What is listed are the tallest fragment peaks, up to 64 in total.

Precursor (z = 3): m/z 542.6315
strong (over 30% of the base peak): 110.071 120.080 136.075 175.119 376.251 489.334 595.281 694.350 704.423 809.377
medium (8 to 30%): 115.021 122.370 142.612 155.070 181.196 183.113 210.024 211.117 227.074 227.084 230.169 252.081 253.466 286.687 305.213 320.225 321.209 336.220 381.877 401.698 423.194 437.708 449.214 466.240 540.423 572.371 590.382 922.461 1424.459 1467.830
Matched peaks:
mz,ion
175.119,y1
466.240,y3
595.281,y4
694.350,y5
809.377,y6
922.461,y7
376.251,b1
489.334,b2
590.382,b3
704.423,b4
449.214,y3-NH3
572.371,b3-H2O
136.075,Y immonium
305.213,whole tag
Top candidate: [TMTpro]-AITNLDVEQYR
Conf.: very strong
Modifications: a TMTpro tag on the N-terminus
Theoretical neutral mass: 1624.8745 Da
Matched intensity: 63%
Backbone bonds with an ion: 9 of 10
Protein match: Glycerol-3-phosphate dehydrogenase, mitochondrial (Gpd2, P35571)
Position in protein: 125-135
Species: Rattus norvegicus

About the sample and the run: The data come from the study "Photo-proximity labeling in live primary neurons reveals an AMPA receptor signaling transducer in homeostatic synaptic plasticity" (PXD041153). Sample from Rattus norvegicus. The peptides result from digestion with trypsin. MS instrument: Orbitrap Exploris 480. Fragments with a clear isotope pattern were recalculated as singly charged ions.